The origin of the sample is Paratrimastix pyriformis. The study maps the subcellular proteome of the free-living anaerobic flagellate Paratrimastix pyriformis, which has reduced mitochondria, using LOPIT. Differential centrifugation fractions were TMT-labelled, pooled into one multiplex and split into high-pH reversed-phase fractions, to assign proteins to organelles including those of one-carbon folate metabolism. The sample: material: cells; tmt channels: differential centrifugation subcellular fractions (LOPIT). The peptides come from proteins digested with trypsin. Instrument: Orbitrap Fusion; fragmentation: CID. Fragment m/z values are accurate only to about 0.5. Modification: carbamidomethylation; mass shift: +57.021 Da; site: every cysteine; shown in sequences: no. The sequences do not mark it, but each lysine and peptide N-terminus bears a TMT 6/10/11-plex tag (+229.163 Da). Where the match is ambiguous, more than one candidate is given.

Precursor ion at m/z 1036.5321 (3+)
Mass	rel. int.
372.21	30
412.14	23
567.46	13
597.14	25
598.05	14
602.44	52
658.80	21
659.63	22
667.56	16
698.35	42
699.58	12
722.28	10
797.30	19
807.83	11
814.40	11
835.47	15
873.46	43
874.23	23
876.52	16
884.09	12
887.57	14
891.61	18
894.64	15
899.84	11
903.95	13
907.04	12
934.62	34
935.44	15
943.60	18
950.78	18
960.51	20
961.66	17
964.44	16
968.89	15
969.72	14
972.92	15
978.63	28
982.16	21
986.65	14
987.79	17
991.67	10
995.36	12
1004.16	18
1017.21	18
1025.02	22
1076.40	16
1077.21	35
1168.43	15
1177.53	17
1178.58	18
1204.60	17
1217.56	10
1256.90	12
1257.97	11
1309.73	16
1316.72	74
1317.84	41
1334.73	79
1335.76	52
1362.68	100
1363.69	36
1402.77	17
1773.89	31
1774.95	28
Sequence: TEDFIVEASIPSGGIPAAYYVTPQPQQ
P(correct): 90%
PTMs: only the fixed ones
Formula: C139[13C]4H216N31[15N]O45
Monoisotopic mass: 3106.5702 Da
Intensity explained: 46%
Bond coverage: 9 of 26
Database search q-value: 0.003
Specificity: one end was not made by the enzyme
Order not shown by the fragments: T1-F4, E7-I10, P11-I15, P16-Y19, T22-Q24, P25-Q27
Matched peaks: 372.21: y3; 698.35: y6; 797.30: y7; 960.51: y8; 1362.68: y12; 1773.89: y17; 722.28: b4; 835.47: b5; 934.62: b6; 1334.73: b10; 873.46: b15++; 1177.53: y10-NH3; 1316.72: b10-H2O; 935.44: b6 M+1; 1317.84: b10-H2O M+1; 1335.76: b10 M+1; 1363.69: y12 M+1; 1774.95: y17 M+1